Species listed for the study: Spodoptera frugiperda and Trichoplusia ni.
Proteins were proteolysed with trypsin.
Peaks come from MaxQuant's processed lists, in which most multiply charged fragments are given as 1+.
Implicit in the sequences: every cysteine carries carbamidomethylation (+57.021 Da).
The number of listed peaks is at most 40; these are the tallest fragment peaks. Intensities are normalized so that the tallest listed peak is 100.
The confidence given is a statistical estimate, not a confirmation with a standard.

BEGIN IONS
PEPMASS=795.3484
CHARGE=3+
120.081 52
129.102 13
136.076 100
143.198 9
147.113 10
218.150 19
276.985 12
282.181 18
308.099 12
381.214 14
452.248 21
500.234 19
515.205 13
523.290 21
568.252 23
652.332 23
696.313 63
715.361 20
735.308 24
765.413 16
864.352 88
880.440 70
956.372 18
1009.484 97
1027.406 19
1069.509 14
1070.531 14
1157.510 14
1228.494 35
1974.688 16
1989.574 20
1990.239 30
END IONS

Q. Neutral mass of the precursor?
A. Applying (m/z − 1.00728) × 3 yields 2383.023 Da.

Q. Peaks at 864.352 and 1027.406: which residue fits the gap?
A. Gap 163.054: tyrosine (Y), residue mass 163.063.

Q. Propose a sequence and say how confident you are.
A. APEHGGN(deam)AEYSNFEDLEAAYAK - 0.85

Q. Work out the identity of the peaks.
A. Imm-F 120.081, y(1)-H2O 129.102, Imm-Y 136.076, y(1) 147.113, y(2) 218.150, y(3) 381.214, y(4) 452.248, y(5) 523.290, y(6) 652.332, b(8) 735.308, y(7) 765.413, b(9) 864.352, y(8) 880.440, y(9) 1009.484, b(10) 1027.406, b(12) 1228.494

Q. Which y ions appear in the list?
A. y1, y2, y3, y4, y5, y6, y7, y8 and y9.

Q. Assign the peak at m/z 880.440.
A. That's y(8) at m/z 880.440, in other words the last 8 residues (DLEAAYAK), charge 1+.